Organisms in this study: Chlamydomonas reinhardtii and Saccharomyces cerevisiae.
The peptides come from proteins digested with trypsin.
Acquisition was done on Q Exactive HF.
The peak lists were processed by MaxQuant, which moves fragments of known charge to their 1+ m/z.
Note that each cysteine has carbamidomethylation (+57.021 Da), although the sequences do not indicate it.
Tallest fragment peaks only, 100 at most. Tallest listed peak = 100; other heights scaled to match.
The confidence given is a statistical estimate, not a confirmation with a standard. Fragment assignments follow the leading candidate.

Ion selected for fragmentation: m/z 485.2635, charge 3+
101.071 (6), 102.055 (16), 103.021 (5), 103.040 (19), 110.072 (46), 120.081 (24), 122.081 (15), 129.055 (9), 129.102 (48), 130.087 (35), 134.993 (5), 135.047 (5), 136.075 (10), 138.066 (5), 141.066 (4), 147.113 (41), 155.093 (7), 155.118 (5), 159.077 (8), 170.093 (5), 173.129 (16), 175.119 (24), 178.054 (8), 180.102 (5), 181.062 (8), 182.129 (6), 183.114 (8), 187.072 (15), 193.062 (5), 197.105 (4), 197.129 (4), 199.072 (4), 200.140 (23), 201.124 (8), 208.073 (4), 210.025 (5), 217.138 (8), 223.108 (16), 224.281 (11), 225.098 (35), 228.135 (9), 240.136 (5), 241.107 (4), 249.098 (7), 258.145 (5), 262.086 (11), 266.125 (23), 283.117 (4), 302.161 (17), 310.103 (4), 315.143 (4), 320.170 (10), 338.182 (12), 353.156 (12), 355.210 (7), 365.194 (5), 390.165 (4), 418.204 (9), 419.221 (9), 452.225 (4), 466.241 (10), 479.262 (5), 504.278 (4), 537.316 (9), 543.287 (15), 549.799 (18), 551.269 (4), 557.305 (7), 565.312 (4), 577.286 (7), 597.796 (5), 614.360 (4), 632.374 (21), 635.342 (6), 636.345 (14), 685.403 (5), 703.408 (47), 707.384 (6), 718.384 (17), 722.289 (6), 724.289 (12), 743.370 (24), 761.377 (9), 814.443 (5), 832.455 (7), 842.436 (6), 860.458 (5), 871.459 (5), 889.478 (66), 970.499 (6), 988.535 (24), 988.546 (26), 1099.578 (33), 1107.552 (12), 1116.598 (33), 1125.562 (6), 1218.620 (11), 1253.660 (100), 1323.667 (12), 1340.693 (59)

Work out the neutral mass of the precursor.
The m/z less the proton mass (1.00728), all multiplied by 3, is 1452.769 Da.

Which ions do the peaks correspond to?
1253.660 -> y11, 889.478 -> y8, 1340.693 -> y12, 129.102 -> y1-H2O, 703.408 -> y6, 110.072 -> imm H, 147.113 -> y1, 130.087 -> y1-NH3, 225.098 -> SH internal, 1116.598 -> y10, 1099.578 -> y10-NH3, 988.546 -> y9, 200.140 -> QV-CO internal, 266.125 -> HQ internal, 632.374 -> y5, 549.799 -> y10-H2O++, 102.055 -> imm E, 173.129 -> a2, 187.072 -> GE internal, 338.182 -> b3, 1323.667 -> y12-NH3, 353.156 -> SHQ internal, 320.170 -> b3-H2O, 466.241 -> b4, 537.316 -> a5, 228.135 -> QV internal, 183.114 -> b2-H2O, 159.077 -> AS internal, 201.124 -> b2, 832.455 -> y7, 101.071 -> imm Q, 258.145 -> y2-H2O, 814.443 -> y7-H2O, 365.194 -> HQV internal, 871.459 -> y8-H2O, 685.403 -> y6-H2O, 479.262 -> prec-H2O+++, 565.312 -> b5, 614.360 -> y5-H2O, 141.066 -> AS-H2O internal, 452.225 -> SHQV internal, 197.105 -> SH-CO internal

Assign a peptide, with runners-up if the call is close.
{"LSHQVGEASRLEK": "99%"}

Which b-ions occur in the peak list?
b2, b3, b4 and b5.